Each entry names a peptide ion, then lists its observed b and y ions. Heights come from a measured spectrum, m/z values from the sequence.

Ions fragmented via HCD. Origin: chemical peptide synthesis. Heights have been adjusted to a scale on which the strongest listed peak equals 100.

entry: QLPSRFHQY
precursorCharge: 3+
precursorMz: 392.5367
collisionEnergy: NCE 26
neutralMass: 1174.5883
peakList:
  182.081: 12  # y1
  242.150: 2  # b2
  310.140: 6  # y2
  419.204: 8  # y6++
  433.735: 4  # b7++
  447.199: 1  # y3
  467.730: 100  # y7++
  497.764: 6  # b8++
  524.272: 4  # y8++
  837.400: 2  # y6

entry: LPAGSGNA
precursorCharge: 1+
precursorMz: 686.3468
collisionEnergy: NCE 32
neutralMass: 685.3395
peakList:
  211.144: 29  # b2
  261.119: 8  # y3
  282.181: 21  # b3
  339.203: 20  # b4
  405.173: 26  # y5
  426.235: 17  # b5
  483.256: 17  # b6
  573.263: 100  # y7
  597.299: 12  # b7

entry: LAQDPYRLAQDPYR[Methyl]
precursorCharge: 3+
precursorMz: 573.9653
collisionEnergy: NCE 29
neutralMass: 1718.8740
peakList:
  185.128: 20  # b2
  189.135: 5  # y1
  313.187: 5  # b3
  428.214: 6  # b4
  449.251: 47  # y3
  479.261: 1  # b8++
  516.783: 2  # y8++
  564.278: 5  # y4
  646.841: 100  # y10++
  692.336: 7  # y5
  704.354: 36  # y11++
  763.373: 2  # y6
  768.384: 66  # y12++
  803.902: 45  # y13++
  844.431: 13  # b7

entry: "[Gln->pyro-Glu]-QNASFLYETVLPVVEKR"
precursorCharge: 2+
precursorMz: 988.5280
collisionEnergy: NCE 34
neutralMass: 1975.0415
peakList:
  175.119: 26  # y1
  226.082: 9  # b2
  297.119: 37  # b3
  303.214: 18  # y2
  384.151: 50  # b4
  531.220: 44  # b5
  644.304: 53  # b6
  727.446: 100  # y6
  840.530: 52  # y7
  939.599: 22  # y8
  1040.646: 58  # y9
  1169.689: 72  # y10
  1332.752: 90  # y11
  1445.836: 28  # y12

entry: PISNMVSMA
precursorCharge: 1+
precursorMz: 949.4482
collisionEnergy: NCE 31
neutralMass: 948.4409
peakList:
  211.144: 29  # b2
  221.095: 4  # y2
  298.176: 31  # b3
  412.219: 77  # b4
  543.260: 100  # b5
  642.328: 34  # b6
  729.360: 14  # b7

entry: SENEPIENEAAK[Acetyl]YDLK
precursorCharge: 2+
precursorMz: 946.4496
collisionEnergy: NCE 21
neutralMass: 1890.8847
peakList:
  147.113: 6  # y1
  217.082: 5  # b2
  260.197: 11  # y2
  331.125: 13  # b3
  375.224: 17  # y3
  460.167: 53  # b4
  538.287: 29  # y4
  557.220: 3  # b5
  670.304: 12  # b6
  708.393: 18  # y5
  716.870: 72  # y12++
  779.430: 14  # y6
  781.391: 12  # y13++
  799.347: 15  # b7
  838.412: 28  # y14++
  850.467: 16  # y7
  913.390: 4  # b8
  979.509: 11  # y8
  1042.432: 6  # b9
  1093.552: 25  # y9
  1113.469: 7  # b10
  1184.507: 6  # b11
  1222.595: 27  # y10
  1335.679: 6  # y11
  1354.612: 11  # b12
  1432.732: 100  # y12
  1517.675: 8  # b13
  1561.774: 4  # y13
  1632.702: 4  # b14
  1745.786: 3  # b15

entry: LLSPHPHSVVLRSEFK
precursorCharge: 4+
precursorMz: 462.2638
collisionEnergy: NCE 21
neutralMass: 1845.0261
peakList:
  227.175: 14  # b2
  294.181: 5  # y2
  314.207: 2  # b3
  433.579: 6  # y11+++
  479.265: 34  # y12+++
  511.616: 17  # y13+++
  532.809: 1  # y9++
  540.627: 100  # y14+++
  578.321: 27  # y15+++
  601.338: 2  # y10++
  649.864: 12  # y11++
  718.394: 2  # y12++
  766.920: 2  # y13++

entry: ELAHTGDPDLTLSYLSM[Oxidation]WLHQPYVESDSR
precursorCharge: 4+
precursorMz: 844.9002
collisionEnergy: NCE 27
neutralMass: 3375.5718
peakList:
  175.119: 3  # y1
  243.134: 3  # b2
  262.151: 24  # y2
  314.171: 2  # b3
  346.664: 2  # y6++
  451.230: 2  # b4
  464.210: 7  # y4
  468.707: 5  # b9++
  476.722: 4  # y8++
  525.249: 13  # b10++
  540.751: 2  # y9++
  552.278: 3  # b5
  575.772: 34  # b11++
  593.253: 16  # y5
  609.281: 18  # y10++
  621.961: 3  # y15+++
  632.314: 6  # b12++
  665.823: 5  # y11++
  675.830: 15  # b13++
  676.316: 8  # y16+++
  692.321: 13  # y6
  705.326: 2  # y17+++
  724.326: 16  # b7
  743.021: 3  # y18+++
  757.362: 4  # b14++
  758.863: 9  # y12++
  776.704: 2  # y19+++
  813.904: 4  # b15++
  814.398: 4  # y20+++
  832.380: 17  # y13++
  841.406: 6  # b22+++
  855.384: 3  # y7
  857.420: 3  # b16++
  875.896: 77  # y14++
  923.434: 2  # y23+++
  932.438: 56  # y15++
  936.406: 28  # b9
  952.437: 32  # y8
  1013.970: 44  # y16++
  1023.977: 3  # b18++
  1049.490: 30  # b10
  1057.486: 100  # y17++
  1080.496: 12  # y9
  1114.028: 28  # y18++
  1150.537: 19  # b11
  1164.552: 15  # y19++
  1213.078: 4  # b21++
  1217.555: 8  # y10
  1263.622: 4  # b12
  1330.639: 2  # y11
  1343.136: 3  # b23++
  1350.654: 4  # b13
  1513.717: 2  # b14
  1516.718: 2  # y12

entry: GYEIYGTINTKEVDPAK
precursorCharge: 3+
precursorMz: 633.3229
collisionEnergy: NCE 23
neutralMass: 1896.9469
peakList:
  147.113: 2  # y1
  221.092: 25  # b2
  315.203: 12  # y3
  350.135: 33  # b3
  463.219: 12  # b4
  501.267: 2  # y9++
  557.809: 4  # y10++
  608.333: 4  # y11++
  626.282: 6  # b5
  636.843: 55  # y12++
  718.375: 100  # y13++
  774.917: 51  # y14++
  839.438: 47  # y15++

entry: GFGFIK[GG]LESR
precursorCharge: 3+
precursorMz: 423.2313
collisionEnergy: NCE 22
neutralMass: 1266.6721
peakList:
  175.119: 4  # y1
  205.097: 33  # b2
  252.642: 4  # y4++
  262.119: 9  # b3
  262.151: 24  # y2
  373.711: 41  # y5++
  382.708: 2  # b6++
  391.194: 42  # y3
  409.187: 8  # b4
  430.253: 52  # y6++
  503.788: 25  # y7++
  504.278: 68  # y4
  522.271: 6  # b5
  532.298: 100  # y8++
  746.416: 28  # y5
  764.409: 9  # b6
  859.500: 11  # y6

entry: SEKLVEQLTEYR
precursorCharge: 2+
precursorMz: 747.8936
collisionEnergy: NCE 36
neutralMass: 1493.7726
peakList:
  175.119: 15  # y1
  217.082: 9  # b2
  338.182: 39  # y2
  345.177: 13  # b3
  458.261: 49  # b4
  467.225: 6  # y3
  557.329: 9  # b5
  568.273: 17  # y4
  639.856: 10  # y10++
  681.357: 17  # y5
  686.372: 2  # b6
  809.415: 35  # y6
  814.430: 1  # b7
  938.458: 84  # y7
  1037.526: 100  # y8
  1150.610: 63  # y9
  1278.705: 7  # y10

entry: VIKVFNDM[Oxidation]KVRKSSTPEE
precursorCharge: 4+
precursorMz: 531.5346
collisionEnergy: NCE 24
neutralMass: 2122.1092
peakList:
  148.060: 51  # y1
  213.160: 7  # b2
  277.103: 1  # y2
  341.255: 1  # b3
  374.156: 5  # y3
  436.559: 2  # y11+++
  440.323: 2  # b4
  580.817: 2  # y10++
  583.994: 14  # b15+++
  594.961: 3  # y15+++
  616.345: 8  # b16+++
  637.660: 27  # y16+++
  659.359: 100  # b17+++
  675.354: 9  # y17+++
  768.870: 2  # y13++
  816.461: 2  # b7

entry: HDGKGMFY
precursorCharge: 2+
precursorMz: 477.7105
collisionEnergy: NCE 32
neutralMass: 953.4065
peakList:
  182.081: 90  # y1
  253.093: 100  # b2
  310.115: 10  # b3
  313.639: 12  # b6++
  329.150: 74  # y2
  387.174: 33  # b7++
  438.210: 21  # b4
  495.231: 33  # b5
  626.271: 71  # b6
  645.307: 2  # y5
  702.328: 14  # y6
  773.340: 19  # b7
  817.355: 29  # y7

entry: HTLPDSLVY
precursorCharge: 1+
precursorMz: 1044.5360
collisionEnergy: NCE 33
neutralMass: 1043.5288
peakList:
  239.114: 100  # b2
  281.150: 4  # y2
  352.198: 30  # b3
  564.278: 26  # b5
  651.310: 13  # b6
  693.345: 18  # y6
  764.394: 15  # b7
  806.429: 6  # y7
  863.462: 18  # b8